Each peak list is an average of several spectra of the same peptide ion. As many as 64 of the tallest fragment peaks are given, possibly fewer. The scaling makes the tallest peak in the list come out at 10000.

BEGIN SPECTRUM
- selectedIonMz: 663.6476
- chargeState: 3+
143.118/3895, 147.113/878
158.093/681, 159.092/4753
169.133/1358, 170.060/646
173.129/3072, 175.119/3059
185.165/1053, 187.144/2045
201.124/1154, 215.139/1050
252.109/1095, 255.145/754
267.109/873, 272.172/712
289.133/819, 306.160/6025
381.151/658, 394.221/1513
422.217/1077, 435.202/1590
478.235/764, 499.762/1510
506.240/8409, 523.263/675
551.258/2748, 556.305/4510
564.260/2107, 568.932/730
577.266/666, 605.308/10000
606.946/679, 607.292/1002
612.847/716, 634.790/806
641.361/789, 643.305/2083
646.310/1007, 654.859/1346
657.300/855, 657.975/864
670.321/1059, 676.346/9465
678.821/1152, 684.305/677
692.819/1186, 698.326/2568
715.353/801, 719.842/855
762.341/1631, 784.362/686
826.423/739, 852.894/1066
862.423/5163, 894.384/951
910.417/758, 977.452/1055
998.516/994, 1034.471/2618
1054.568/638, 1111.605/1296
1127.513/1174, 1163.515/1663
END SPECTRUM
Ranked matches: {"GLNHEFKEGDWAVAEMR": "almost certain"}
Calculated monoisotopic mass: 1987.9210 Da
Matched intensity: 70%
Protein match: Exoribonuclease 2 (rnb, P30850)
Species: Escherichia coli
Annotated peaks:
- 143.118: a2
- 158.093: y1-NH3
- 159.092: imm(W)
- 175.119: y1
- 252.109: internal-NH
- 267.109: internal-HE
- 289.133: y2-NH3
- 306.160: y2
- 381.151: internal-NHE
- 394.221: a4
- 422.217: b4
- 435.202: y3
- 478.235: b8 2+
- 506.240: y4
- 523.263: a5
- 551.258: b5
- 564.260: b10 2+
- 568.932: y14 3+
- 605.308: y5
- 606.946: y15 3+
- 646.310: y11 2+
- 657.300: b11 2+
- 657.975: p-NH3 3+
- 676.346: y6
- 684.305: b12-NH3 2+
- 692.819: b12 2+
- 698.326: b6
- 719.842: y12 2+
- 784.362: y13 2+
- 826.423: b7
- 852.894: y14 2+
- 862.423: y7
- 977.452: y8
- 1034.471: y9
- 1127.513: b10
- 1163.515: y10

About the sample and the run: The sample was taken from Escherichia coli. Fragmentation was carried out by HCD.